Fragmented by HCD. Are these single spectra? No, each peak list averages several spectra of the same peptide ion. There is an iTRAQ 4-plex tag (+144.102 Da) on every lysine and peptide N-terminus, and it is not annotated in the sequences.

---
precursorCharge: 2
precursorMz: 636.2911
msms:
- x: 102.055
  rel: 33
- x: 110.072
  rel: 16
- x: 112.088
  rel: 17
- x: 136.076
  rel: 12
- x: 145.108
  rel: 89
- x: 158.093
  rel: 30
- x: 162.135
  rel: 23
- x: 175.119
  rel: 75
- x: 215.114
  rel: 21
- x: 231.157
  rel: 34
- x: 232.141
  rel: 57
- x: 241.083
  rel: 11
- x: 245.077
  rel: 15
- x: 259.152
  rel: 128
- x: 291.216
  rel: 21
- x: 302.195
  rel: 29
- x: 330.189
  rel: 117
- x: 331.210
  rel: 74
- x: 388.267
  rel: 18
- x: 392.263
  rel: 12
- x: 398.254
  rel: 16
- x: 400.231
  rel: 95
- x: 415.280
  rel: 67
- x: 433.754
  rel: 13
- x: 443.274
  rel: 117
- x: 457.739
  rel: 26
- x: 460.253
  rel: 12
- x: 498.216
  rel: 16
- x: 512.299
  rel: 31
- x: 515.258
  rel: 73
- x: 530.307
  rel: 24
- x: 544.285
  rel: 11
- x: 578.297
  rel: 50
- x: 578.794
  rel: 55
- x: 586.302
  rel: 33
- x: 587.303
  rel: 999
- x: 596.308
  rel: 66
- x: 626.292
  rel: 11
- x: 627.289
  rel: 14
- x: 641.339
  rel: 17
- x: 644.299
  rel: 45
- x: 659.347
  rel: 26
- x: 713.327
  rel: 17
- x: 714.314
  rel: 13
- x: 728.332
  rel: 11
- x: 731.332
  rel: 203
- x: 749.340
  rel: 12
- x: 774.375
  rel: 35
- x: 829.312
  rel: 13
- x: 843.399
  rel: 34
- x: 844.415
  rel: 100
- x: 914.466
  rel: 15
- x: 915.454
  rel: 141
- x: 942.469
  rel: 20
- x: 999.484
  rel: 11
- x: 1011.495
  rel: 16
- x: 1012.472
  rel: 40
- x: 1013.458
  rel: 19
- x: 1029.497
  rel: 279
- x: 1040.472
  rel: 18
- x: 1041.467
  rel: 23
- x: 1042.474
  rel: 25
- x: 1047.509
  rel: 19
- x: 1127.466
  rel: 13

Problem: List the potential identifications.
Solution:
1. NALSEDS(+79.97)VGR (prob. 99%)

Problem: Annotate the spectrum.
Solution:
m/z 175.119: y1 +R
m/z 232.141: y2 +G
m/z 331.210: y3 +V
m/z 829.312: y7
m/z 259.152: b1 +N
m/z 330.189: b2 +A
m/z 443.274: b3 +L
m/z 530.307: b4 +S
m/z 659.347: b5 +E
m/z 774.375: b6 +D
m/z 158.093: y1-NH3
m/z 215.114: y2-NH3
m/z 400.231: y4-H3PO4
m/z 515.258: y5-H3PO4
m/z 644.299: y6-H3PO4
m/z 731.332: y7-H3PO4
m/z 844.415: y8-H3PO4
m/z 915.454: y9-H3PO4
m/z 512.299: b4-H2O
m/z 641.339: b5-H2O
m/z 843.399: b7-H3PO4
m/z 942.469: b8-H3PO4
m/z 999.484: b9-H3PO4
m/z 231.157: a1
m/z 302.195: a2
m/z 415.280: a3
m/z 587.303: parent-H3PO4++
m/z 627.289: parent-H2O++
m/z 245.077: int ED
m/z 102.055: E immonium
m/z 112.088: R-NH3 immonium
m/z 145.108: intact tag